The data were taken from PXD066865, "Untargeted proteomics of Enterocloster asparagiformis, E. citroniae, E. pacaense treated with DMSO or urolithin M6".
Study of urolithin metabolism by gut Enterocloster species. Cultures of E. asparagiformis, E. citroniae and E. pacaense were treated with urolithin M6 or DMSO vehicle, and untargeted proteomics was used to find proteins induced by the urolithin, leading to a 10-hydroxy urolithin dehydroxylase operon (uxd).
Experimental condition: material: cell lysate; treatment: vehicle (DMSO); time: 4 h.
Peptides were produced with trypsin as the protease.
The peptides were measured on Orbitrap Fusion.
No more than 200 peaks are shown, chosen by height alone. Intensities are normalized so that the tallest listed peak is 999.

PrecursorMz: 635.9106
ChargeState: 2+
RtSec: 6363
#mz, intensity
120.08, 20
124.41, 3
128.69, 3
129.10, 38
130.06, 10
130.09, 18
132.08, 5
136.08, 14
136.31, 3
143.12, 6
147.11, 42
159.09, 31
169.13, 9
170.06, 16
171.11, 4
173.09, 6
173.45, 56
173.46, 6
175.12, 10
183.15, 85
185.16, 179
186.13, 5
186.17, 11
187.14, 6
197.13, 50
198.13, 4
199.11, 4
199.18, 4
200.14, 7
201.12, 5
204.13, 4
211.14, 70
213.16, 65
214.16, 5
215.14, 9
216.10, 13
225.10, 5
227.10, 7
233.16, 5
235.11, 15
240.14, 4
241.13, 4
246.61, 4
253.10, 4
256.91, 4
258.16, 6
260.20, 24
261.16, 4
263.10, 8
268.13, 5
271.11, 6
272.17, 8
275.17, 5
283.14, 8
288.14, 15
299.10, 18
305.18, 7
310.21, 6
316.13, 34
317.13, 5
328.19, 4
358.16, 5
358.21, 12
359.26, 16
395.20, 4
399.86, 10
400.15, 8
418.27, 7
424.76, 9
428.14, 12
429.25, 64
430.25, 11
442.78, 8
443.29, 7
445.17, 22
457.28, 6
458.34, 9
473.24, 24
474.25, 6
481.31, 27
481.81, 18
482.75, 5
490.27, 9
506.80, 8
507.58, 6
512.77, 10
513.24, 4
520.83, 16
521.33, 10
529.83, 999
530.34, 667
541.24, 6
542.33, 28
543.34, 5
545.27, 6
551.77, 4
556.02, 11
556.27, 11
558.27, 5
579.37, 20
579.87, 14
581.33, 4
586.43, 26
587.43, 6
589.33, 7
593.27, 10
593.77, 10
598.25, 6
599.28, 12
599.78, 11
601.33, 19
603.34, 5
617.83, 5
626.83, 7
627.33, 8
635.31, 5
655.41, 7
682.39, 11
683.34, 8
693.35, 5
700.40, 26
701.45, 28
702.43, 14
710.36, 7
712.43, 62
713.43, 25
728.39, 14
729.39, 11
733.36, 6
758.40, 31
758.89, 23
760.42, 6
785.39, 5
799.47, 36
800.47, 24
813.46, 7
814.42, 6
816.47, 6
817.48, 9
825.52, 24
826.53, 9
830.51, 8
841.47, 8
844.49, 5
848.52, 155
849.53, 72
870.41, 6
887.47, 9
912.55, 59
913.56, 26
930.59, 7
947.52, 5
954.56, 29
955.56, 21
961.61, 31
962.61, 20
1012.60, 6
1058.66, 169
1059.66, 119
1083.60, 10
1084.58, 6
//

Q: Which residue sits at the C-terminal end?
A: Lysine, i.e. K.

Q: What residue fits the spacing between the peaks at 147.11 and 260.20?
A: Gap 113.09: leucine or isoleucine (L/I), residue mass 113.08.

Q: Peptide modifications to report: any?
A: Nope.

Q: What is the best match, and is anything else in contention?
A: LVPLFDKVVLK - confident

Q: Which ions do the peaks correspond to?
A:
m/z 147.11: y1
m/z 260.20: y2
m/z 359.26: y3
m/z 458.34: y4
m/z 586.43: y5
m/z 701.45: y6
m/z 848.52: y7
m/z 424.76: y7 2+
m/z 961.61: y8
m/z 481.31: y8 2+
m/z 1058.66: y9
m/z 529.83: y9 2+
m/z 579.37: y10 2+
m/z 213.16: b2
m/z 310.21: b3
m/z 912.55: b8
m/z 129.10: y1-H2O
m/z 130.09: y1-NH3
m/z 830.51: y7-H2O
m/z 520.83: y9-H2O 2+
m/z 185.16: a2
m/z 169.13: int. VP-CO
m/z 183.15: int. PL-CO
m/z 197.13: int. VP
m/z 211.14: int. PL
m/z 233.16: int. LF-CO
m/z 235.11: int. FD-CO
m/z 261.16: int. LF
m/z 263.10: int. FD
m/z 358.21: int. PLF
m/z 457.28: int. VPLF
m/z 473.24: int. PLFD
m/z 490.27: int. FDKV
m/z 601.33: int. PLFDK
m/z 700.40: int. PLFDKV
m/z 120.08: immonium F
m/z 186.17: a2 isotope
m/z 198.13: int. VP isotope
m/z 214.16: b2 isotope
m/z 481.81: y8 2+ isotope
m/z 521.33: y9-H2O 2+ isotope
m/z 530.34: y9 2+ isotope
m/z 579.87: y10 2+ isotope
m/z 587.43: y5 isotope
m/z 849.53: y7 isotope
m/z 913.56: b8 isotope
m/z 962.61: y8 isotope
m/z 1059.66: y9 isotope

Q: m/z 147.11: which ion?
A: The m/z 147.11 peak is y1, meaning the last residue (K), charge 1+.

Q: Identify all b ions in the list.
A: b2, b3 and b8.